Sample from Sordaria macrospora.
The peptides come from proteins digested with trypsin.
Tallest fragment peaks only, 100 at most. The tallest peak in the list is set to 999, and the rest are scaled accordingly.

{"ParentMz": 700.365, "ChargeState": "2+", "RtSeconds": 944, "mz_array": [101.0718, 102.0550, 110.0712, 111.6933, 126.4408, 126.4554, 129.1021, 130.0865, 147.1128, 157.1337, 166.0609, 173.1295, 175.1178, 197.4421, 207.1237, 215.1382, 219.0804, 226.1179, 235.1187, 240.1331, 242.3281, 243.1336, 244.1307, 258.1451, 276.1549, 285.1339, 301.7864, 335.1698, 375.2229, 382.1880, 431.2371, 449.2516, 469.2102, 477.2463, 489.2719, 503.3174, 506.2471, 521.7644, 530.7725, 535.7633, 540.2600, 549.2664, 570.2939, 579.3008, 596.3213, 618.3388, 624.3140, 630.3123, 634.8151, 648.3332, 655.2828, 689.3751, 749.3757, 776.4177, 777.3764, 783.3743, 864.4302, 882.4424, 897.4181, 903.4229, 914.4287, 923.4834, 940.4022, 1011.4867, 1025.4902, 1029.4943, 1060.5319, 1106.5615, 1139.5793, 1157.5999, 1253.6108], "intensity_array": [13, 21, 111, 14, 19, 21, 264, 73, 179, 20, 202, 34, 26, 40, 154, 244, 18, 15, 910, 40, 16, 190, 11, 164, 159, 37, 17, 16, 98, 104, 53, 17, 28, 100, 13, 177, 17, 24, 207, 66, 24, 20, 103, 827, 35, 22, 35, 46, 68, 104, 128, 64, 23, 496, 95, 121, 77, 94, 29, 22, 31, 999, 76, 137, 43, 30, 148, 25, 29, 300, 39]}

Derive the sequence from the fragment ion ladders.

With a charge of 2+, the precursor at m/z 700.365 amounts to 1398.715 Da as a neutral molecule.

Reading the y ions from the C-terminus, with water plus a proton (19.018) as the start:
y1 147.1128: +128.0950 = K
y2 276.1549: +129.0421 = E
y3 375.2229: +99.0680 = V
y4 503.3174: +128.0945 = K
y5 618.3388: +115.0214 = D
y6 689.3751: +71.0363 = A
y7 776.4177: +87.0426 = S
y8 923.4834: +147.0657 = F
y9 1060.5319: +137.0485 = H
y10 1157.5999: +97.0680 = P
What remains between the final y ion and the whole peptide (MH+)? 242.12 = a gap consistent with E + L/I, or K + N

The b ladder begins at 1.007 (a proton) and is read from the N-terminus:
b2 243.1336: +242.1263 = a gap consistent with E + L/I, or K + N
b4 477.2463: +234.1127 = a gap consistent with A + Y, or F + S, or H + P
b5 624.3140: +147.0677 = F
b? 897.4181: +273.1041 = a gap consistent with C(+57.02) + L/I, or S + W
b? 1253.6108: +356.1927 = an unassigned stretch
MH+ less water exceeds the last b ion by 128.10, corresponding to K

Sequence with mass gaps: [242.1263]PHFSADKVEK.

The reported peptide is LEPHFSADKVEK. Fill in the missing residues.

- LE: calculated 242.127, observed 242.1263
Whole peptide: calculated 1398.714 Da, measured 1398.715.

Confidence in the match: high
Peaks accounted for: 923.4834 [y8], 235.1187 [int(PH)], 579.3008 [y10++], 776.4177 [y7], 1157.5999 [y10], 129.1021 [y1-H2O], 215.1382 [a2], 530.7725 [y9++], 243.1336 [b2], 147.1128 [y1], 503.3174 [y4], 258.1451 [y2-H2O], 276.1549 [y2], 207.1237 [int(PH-CO)], 1060.5319 [y9], 655.2828 [int(PHFSAD)], 110.0712 [H immonium], 382.1880 [int(PHF)], 570.2939 [y10-H2O++], 477.2463 [b4], 375.2229 [y3], 130.0865 [y1-NH3], 634.8151 [y11-H2O++], 689.3751 [y6], 1025.4902 [b9], 1253.6108 [b11], 285.1339 [int(HF)], 596.3213 [a5], 624.3140 [b5], 1139.5793 [y10-H2O], 897.4181 [b8], 1106.5615 [b10-H2O], 521.7644 [y9-H2O++], 618.3388 [y5], 102.0550 [E immonium], 449.2516 [a4], 244.1307 [int(DK)]